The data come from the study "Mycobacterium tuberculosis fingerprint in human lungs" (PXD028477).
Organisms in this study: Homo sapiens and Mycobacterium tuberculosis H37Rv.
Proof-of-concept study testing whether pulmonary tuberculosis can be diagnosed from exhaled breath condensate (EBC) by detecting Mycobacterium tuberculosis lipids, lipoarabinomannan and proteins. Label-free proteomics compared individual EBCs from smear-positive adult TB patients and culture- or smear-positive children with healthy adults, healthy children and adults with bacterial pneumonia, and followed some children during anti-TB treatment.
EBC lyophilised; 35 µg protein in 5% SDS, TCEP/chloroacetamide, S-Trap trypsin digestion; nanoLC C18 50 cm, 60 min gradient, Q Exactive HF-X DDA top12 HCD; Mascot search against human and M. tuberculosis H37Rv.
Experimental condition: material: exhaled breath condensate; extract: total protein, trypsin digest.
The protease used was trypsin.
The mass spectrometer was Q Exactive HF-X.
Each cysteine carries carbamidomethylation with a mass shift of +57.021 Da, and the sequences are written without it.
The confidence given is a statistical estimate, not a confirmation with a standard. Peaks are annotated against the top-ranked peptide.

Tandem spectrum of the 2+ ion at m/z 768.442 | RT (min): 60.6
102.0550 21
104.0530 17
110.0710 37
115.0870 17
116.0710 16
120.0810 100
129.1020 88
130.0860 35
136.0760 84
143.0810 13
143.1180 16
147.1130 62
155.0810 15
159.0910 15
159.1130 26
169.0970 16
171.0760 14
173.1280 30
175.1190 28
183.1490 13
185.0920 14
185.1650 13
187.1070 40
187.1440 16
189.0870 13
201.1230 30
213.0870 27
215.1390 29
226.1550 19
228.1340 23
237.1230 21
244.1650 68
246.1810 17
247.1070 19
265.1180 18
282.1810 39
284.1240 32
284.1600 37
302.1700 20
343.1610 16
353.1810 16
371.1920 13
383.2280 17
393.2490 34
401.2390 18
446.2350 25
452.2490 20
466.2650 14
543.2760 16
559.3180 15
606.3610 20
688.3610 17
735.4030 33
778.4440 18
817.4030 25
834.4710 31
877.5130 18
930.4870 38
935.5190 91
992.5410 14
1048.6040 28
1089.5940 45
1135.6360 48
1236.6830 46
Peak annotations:
147.1130	y1
246.1810	y2
393.2490	y3
606.3610	y5
735.4030	y6
834.4710	y7
935.5190	y8
1048.6040	y9
1135.6360	y10
1236.6830	y11
187.1070	b2
401.2390	b4
129.1020	y1-H2O
130.0860	y1-NH3
559.3180	y10-H2O(2+)
169.0970	b2-H2O
282.1810	b3-H2O
383.2280	b4-H2O
159.1130	a2
284.1600	internal SIT-H2O
302.1700	internal SIT
343.1610	internal VEN
102.0550	immonium E
120.0810	immonium F
Leading candidate: VSITSITVENVFVK - 99%
Chemical formula: C70H118N16O22
Intensity explained: 49%
Backbone bonds with an ion: 11 of 13
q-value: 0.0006
Source protein: Complement C5 (C5, P01031)
Protein's organism: Homo sapiens
Observed mass: 1534.869 Da
Residues the ladder does not order: V1-S2, N10-V11
Apparently also in the isolation window: YTLNILEEIGGGQK/2 at m/z 767.91, with b2 265.1180, y5 446.2350, y7 688.3610, y8 817.4030, y9 930.4870